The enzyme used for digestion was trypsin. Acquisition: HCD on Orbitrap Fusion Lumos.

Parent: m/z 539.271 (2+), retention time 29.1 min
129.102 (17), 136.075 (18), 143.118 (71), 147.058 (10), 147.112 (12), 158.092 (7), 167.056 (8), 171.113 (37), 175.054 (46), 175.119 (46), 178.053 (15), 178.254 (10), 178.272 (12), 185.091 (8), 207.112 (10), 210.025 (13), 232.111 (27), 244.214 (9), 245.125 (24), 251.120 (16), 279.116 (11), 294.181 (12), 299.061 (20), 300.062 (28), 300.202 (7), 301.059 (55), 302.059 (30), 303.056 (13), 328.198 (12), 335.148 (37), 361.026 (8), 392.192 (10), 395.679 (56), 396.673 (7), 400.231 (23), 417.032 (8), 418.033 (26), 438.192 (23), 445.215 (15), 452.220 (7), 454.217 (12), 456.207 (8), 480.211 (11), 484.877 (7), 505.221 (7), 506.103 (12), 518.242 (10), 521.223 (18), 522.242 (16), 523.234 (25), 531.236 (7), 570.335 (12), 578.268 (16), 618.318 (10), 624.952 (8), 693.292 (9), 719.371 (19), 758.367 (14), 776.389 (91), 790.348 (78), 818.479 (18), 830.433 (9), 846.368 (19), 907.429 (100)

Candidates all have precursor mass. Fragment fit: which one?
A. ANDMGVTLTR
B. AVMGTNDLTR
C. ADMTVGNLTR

The peptide is AVMGTNDLTR (B). b and y ions matched in the spectrum: 1 for A, 7 for B and 1 for C.

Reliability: 0.99
Fragment assignments: 907.43: y8+ | 776.39: y7+ | 143.12: a2+ | 175.12: y1+ | 171.11: b2+ | 719.37: y6+ | 445.22: y8-H2O++ | 758.37: y7-H2O+ | 454.22: y8++ | 618.32: y5+ | 158.09: y1-NH3+